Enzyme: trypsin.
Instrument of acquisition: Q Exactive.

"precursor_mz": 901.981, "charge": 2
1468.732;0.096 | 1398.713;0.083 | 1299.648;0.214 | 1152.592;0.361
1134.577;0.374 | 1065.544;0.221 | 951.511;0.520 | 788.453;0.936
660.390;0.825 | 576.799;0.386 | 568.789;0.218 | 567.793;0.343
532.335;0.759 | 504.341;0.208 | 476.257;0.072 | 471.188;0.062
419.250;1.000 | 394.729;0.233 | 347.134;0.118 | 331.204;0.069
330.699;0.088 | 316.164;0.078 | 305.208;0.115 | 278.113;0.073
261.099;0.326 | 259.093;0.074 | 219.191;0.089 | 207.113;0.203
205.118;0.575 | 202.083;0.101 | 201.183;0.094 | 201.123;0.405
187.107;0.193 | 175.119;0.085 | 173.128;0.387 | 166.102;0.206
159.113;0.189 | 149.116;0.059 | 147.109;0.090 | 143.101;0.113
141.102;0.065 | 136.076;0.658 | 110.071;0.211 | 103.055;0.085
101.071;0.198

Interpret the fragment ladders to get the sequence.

Precursor neutral mass is 1801.947 Da (m/z 901.981, charge state 2+).

b series, reading in from the N-terminus, initial value a proton (1.007):
b1 419.250: +418.243 = N with the terminal +304.21
b2 532.335: +113.085 = L/I
b3 660.390: +128.055 = Q
b4 788.453: +128.063 = Q
b5 951.511: +163.058 = Y
b6 1065.544: +114.033 = N
b7 1152.592: +87.048 = S
b8 1299.648: +147.056 = F
b9 1398.713: +99.065 = V
MH+ - H2O - last b ion: 386.23 = a gap, left open

From these steps alone: (+304.21)-NLQQYNSFV[gap 386.23]. Each L may be isoleucine.

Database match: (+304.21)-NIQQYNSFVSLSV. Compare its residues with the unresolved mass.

- SLSV: calculated 386.217, observed 386.23
Calculated mass 1801.952 Da; observed 1801.947 Da.

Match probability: 0.99
Matched peaks: y2 205.118, b1 419.250, b2 532.335, b3 660.390, b4 788.453, b5 951.511, b6 1065.544, b7 1152.592, b8 1299.648, b9 1398.713, y2-H2O 187.107, b7-H2O 1134.577, b10-NH3 1468.732, a2 504.341, internal-SL-CO 173.128, internal-SL 201.123, internal-YN 278.113, Q immonium 101.071, Y immonium 136.076, intact tag 305.208